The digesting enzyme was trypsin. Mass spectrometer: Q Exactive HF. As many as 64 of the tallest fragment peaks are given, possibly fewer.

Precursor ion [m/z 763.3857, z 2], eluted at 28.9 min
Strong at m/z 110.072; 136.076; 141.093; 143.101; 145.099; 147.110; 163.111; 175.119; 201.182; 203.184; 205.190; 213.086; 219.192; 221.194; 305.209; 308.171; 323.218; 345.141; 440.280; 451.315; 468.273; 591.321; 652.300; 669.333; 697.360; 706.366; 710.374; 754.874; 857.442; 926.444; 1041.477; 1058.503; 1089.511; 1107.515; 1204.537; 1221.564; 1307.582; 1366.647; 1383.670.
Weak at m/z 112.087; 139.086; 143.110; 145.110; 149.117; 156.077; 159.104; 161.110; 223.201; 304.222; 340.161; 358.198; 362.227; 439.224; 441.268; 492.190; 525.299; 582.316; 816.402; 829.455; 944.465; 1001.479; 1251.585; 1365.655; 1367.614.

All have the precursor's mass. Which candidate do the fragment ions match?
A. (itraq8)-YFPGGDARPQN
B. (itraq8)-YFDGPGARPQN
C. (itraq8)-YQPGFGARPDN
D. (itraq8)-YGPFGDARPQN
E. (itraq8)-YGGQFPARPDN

Candidate E.

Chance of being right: 0.99
Peak identities: 112.087 (imm. R-NH3); 136.076 (imm. Y); 345.141 (y3); 440.280 (a1); 468.273 (b1); 525.299 (b2); 582.316 (b3); 591.321 (b8^2); 652.300 (y6-NH3); 669.333 (y6); 697.360 (b10^2); 710.374 (b4); 754.874 (precursor-NH3^2); 816.402 (y7); 829.455 (a5); 857.442 (b5); 926.444 (y8-H2O); 944.465 (y8); 1001.479 (y9); 1041.477 (y10-NH3); 1058.503 (y10)